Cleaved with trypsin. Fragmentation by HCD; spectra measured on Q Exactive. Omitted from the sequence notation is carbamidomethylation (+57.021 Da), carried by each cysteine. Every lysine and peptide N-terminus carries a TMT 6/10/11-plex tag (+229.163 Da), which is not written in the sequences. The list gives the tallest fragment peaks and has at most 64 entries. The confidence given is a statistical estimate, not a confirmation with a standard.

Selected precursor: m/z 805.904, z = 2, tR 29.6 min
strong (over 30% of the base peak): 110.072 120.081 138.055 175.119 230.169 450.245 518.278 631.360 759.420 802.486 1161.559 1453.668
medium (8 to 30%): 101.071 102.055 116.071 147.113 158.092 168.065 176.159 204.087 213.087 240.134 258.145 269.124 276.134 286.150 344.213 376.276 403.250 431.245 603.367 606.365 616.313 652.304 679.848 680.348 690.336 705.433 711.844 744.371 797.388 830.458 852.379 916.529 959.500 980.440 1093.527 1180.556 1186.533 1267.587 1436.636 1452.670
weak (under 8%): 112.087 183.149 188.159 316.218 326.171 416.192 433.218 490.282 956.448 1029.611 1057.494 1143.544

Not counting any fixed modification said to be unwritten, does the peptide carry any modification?
Modifications to report: none.

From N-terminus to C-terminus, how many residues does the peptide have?
The peptide has 12 residues.

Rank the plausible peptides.
NSSLQAESDFQR
Confidence: confident, 99%
Lower-ranked matches: none close

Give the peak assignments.
101.071	immonium Q
102.055	immonium E
112.087	immonium R-NH3
120.081	immonium F
158.092	y1-NH3
175.119	y1
230.169	tag ion
276.134	int. FQ
286.150	y2-NH3
316.218	a1
344.213	b1
403.250	a2
431.245	b2
433.218	y3-NH3
450.245	y3
490.282	a3
518.278	b3
603.367	a4
631.360	b4
652.304	y5
759.420	b5
797.388	precursor-NH3^2
830.458	b6
852.379	y7
959.500	b7
980.440	y8
1093.527	y9
1143.544	b9-H2O
1161.559	b9
1180.556	y10
1267.587	y11

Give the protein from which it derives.
Ubiquitin carboxyl-terminal hydrolase 40 (USP40, Q9NVE5), residues 412 to 423.

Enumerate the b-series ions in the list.
b1, b2, b3, b4, b5, b6, b7 and b9.